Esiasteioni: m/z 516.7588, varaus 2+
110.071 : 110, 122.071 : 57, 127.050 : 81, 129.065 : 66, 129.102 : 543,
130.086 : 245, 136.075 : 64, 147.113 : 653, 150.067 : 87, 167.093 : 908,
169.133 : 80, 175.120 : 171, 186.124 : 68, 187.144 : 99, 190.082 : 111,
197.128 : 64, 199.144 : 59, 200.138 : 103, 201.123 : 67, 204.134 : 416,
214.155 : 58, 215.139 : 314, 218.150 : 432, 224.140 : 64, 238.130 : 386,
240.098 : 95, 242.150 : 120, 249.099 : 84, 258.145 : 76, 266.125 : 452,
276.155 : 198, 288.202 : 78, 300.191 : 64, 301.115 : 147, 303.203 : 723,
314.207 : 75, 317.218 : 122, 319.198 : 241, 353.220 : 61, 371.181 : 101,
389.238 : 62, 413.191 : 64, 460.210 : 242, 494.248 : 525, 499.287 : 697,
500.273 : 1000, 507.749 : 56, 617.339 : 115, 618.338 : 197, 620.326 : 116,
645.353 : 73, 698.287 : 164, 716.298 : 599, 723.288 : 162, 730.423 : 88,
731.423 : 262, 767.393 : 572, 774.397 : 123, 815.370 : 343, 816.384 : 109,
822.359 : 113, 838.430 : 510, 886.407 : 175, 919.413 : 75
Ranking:
  H(+57.02)AFSSEVAK [60%]
  (+57.02)-HAFSSEVAK [25%]
Observed mass: 1031.503 Da
Ion assignments, assuming the first: 167.093: a1, 147.113: y1, 716.298: b6, 767.393: y7, 129.102: y1-H2O, 838.430: y8, 266.125: b2, 218.150: y2, 238.130: a2, 815.370: b7, 130.086: y1-NH3, 886.407: b8, 698.287: b6-H2O, 317.218: y3, 620.326: y6, 110.071: immonium H, 200.138: y2-H2O, 258.145: y5-H2O^2, 201.123: y2-NH3, 300.191: y3-NH3, 413.191: b3, 507.749: precursor-H2O^2

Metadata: Sample species: Scophthalmus maximus. Recorded for this sample: material: liver lipid droplets; time: 48 hours post-injection; treatment: PBS injection (control). Protein digestion was performed with trypsin. Acquired on Q Exactive HF with HCD.